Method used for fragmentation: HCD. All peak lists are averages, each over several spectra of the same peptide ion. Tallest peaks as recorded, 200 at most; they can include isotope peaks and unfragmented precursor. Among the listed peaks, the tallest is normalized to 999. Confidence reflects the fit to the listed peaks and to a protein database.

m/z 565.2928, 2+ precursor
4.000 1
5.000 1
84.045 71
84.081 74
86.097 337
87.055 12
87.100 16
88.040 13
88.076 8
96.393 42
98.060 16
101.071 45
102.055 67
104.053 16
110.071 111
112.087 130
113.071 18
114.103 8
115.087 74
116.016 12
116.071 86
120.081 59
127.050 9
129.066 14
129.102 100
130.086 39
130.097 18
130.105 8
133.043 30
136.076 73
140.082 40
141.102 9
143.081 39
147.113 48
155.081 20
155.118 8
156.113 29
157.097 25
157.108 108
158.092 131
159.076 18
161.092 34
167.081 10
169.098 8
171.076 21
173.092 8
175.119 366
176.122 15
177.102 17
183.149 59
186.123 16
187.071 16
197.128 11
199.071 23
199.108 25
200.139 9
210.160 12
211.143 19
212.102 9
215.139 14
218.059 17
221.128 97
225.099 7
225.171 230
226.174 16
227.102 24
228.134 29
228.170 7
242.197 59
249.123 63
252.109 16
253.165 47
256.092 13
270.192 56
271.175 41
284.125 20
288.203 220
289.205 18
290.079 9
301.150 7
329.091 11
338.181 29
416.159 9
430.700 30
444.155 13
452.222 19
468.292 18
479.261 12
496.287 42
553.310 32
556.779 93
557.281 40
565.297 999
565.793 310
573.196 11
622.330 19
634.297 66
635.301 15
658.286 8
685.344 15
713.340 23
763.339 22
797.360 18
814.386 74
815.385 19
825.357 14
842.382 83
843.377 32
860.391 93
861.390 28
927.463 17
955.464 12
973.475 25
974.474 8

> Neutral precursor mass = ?
The m/z less the proton mass (1.00728), all multiplied by 2, is 1128.571 Da.

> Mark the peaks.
[(175.119, "y1"), (288.203, "y2"), (634.297, "y5"), (763.339, "y6"), (860.391, "y7"), (430.700, "y7++"), (973.475, "y8"), (270.192, "b2"), (496.287, "b4"), (553.310, "b5"), (713.340, "b6"), (842.382, "b7"), (955.464, "b8"), (157.108, "y1-H2O"), (158.092, "y1-NH3"), (271.175, "y2-NH3"), (253.165, "b2-NH3"), (479.261, "b4-NH3"), (825.357, "b7-NH3"), (242.197, "a2"), (468.292, "a4"), (685.344, "a6"), (814.386, "a7"), (927.463, "a8"), (556.779, "precursor-NH3++"), (565.297, "precursor++"), (159.076, "int(EG-CO)"), (183.149, "int(LP-CO)"), (187.071, "int(EG)"), (199.108, "int(PE-CO)"), (211.143, "int(LP)"), (218.059, "int(GC(cam))"), (227.102, "int(PE)"), (284.125, "int(PEG)"), (290.079, "int(C(cam)E)"), (444.155, "int(PEGC(cam))"), (573.196, "int(PEGC(cam)E)"), (84.045, "imm. E-H2O"), (86.097, "imm. L/I"), (102.055, "imm. E"), (112.087, "imm. R-NH3"), (133.043, "imm. C(cam)"), (87.100, "imm. L/I 13C"), (176.122, "y1 13C"), (289.205, "y2 13C"), (557.281, "precursor-NH3++ 13C"), (565.793, "precursor++ 13C"), (635.301, "y5 13C"), (815.385, "a7 13C"), (843.377, "b7 13C"), (861.390, "y7 13C"), (974.474, "y8 13C")]

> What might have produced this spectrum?
RLPEGC(cam)ELR (99%)

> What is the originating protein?
C4-dicarboxylic acid transporter DauA (dauA, P0AFR2), residues 514 to 522.

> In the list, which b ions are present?
b2, b4, b5, b6, b7 and b8.

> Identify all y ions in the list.
y1, y2, y5, y6, y7 and y8.